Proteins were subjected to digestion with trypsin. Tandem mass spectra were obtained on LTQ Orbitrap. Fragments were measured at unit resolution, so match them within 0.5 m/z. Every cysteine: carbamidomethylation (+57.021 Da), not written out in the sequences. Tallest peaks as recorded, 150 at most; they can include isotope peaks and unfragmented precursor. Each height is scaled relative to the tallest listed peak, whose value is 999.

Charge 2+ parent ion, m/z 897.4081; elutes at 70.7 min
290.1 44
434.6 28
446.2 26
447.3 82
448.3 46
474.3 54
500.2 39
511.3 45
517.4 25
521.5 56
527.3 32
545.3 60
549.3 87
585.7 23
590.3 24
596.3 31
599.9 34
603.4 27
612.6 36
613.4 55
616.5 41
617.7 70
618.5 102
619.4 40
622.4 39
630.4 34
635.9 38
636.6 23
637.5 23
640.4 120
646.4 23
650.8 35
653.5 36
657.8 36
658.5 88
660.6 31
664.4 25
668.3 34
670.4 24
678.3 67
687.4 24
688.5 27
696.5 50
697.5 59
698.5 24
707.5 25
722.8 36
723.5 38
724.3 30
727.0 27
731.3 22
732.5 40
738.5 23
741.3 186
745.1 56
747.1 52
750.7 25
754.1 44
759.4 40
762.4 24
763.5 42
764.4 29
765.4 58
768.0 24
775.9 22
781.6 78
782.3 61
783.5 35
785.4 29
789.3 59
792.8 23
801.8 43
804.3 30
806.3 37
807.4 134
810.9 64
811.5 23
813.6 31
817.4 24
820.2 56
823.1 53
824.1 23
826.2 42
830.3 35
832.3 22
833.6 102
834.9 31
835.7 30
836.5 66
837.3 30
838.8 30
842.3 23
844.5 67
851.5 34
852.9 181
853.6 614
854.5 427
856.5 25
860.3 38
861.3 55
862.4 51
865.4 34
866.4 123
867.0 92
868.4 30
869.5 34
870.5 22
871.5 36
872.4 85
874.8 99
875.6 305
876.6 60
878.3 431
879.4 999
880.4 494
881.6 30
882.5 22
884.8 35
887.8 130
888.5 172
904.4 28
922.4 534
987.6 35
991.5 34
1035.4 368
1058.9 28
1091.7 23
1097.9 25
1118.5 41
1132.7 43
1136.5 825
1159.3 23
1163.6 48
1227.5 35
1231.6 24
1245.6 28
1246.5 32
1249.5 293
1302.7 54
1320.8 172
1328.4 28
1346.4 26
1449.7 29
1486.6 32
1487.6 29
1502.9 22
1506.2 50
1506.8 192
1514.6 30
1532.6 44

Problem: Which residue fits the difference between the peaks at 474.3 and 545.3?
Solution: The gap equals 71.0 and corresponds to alanine (A), which has a residue mass of 71.0.

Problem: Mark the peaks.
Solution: 474.3 [b4]; 517.4 [a5]; 527.3 [b5-H2O]; 545.3 [b5]; 549.3 [y5]; 630.4 [a6]; 640.4 [b6-H2O]; 658.5 [b6]; 678.3 [y6]; 741.3 [b7-H2O]; 759.4 [b7]; 807.4 [y7]; 872.4 [b8]; 888.5 [prec-H2O 2+]; 922.4 [y8]; 987.6 [b9]; 1035.4 [y9]; 1136.5 [y10]; 1231.6 [y11-H2O]; 1245.6 [b11]; 1249.5 [y11]; 1302.7 [y12-H2O]; 1320.8 [y12]; 1449.7 [y13]; 1506.8 [y14]

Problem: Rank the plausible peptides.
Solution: WTGEALTIDEETGEDK
Match confidence: 99%

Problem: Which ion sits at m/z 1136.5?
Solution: That's y10 at m/z 1136.5, in other words the last 10 residues (TIDEETGEDK), charge 1+.

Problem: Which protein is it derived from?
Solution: Succinate dehydrogenase [ubiquinone] flavoprotein subunit 2, mitochondrial (YJL045W, P47052), residues 402 to 417.

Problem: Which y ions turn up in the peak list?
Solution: y5, y6, y7, y8, y9, y10, y11, y12, y13 and y14.

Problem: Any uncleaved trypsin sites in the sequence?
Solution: The peptide contains none.